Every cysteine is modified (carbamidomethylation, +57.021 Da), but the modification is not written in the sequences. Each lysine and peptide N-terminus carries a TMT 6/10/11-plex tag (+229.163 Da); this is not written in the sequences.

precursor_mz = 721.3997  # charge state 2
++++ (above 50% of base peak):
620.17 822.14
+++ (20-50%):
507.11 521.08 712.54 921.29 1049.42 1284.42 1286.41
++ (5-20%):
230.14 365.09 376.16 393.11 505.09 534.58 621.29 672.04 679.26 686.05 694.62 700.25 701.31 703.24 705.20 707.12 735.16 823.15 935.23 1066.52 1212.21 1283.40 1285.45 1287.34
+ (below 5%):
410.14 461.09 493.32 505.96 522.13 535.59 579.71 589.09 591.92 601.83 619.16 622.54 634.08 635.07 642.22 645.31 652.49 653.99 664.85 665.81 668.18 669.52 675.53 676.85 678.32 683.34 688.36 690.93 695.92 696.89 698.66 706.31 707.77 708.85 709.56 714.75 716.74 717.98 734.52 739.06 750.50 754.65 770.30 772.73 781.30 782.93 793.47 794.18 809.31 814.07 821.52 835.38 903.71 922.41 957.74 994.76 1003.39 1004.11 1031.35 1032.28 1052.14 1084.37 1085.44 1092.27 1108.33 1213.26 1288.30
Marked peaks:
mz,ion
376.16,y1
507.11,y2
620.17,y3
735.16,y4
921.29,y5
461.09,y5^2
1049.42,y6
393.11,b1
521.08,b2
707.12,b3
822.14,b4
935.23,b5
1066.52,b6
1031.35,y6-H2O
1032.28,y6-NH3
365.09,a1
679.26,a3
712.54,prec-H2O^2
522.13,b2 isotope
621.29,y3 isotope
823.15,b4 isotope
922.41,y5 isotope
Proposed peptide: YQWDIMK, near certain
Chemical formula: C62[13C]8H106N12[15N]2O16S | Monoisotopic mass: 1440.7841 Da | Explained intensity: 58% | Bond coverage: 6 of 6 | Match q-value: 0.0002 | Protein: Leucine--tRNA ligase, cytoplasmic (Lars1, Q8BMJ2) | Protein's organism: Mus musculus | Order not fixed by the main ion series: none

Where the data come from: Source organism: Mus musculus. Proteolysis: trypsin. Which fragmentation method? CID. MS2 resolution: low (0.5 m/z tolerance).